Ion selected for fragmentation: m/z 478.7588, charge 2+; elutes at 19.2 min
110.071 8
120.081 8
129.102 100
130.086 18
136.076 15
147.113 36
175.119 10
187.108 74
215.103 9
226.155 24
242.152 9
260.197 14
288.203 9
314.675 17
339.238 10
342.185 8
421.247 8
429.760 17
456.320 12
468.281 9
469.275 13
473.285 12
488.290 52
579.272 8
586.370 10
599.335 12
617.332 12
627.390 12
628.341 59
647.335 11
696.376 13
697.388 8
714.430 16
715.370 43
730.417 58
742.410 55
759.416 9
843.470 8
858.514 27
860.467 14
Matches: {"DVDGNPLVK": "fairly confident, 90%"}
PTMs: none | Calculated mass: 955.4975 Da | Precursor neutral mass: 955.503 Da | Residues the ladder does not order: G4-N5, P6-V8
Assigned peaks: [(129.102, "y1-H2O"), (187.108, "a2"), (742.410, "y7"), (147.113, "y1"), (130.086, "y1-NH3"), (456.320, "y4"), (627.390, "y6"), (215.103, "b2"), (421.247, "y8^2+")]

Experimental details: Species in the dataset: Cellulophaga lytica and Pseudosulfitobacter pseudonitzschiae. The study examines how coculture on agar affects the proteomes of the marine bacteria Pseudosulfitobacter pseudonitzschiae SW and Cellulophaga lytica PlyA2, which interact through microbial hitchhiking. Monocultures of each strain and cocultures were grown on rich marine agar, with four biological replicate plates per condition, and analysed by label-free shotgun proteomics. Peptides were produced with trypsin as the protease. Setup: Orbitrap Exploris 480, HCD.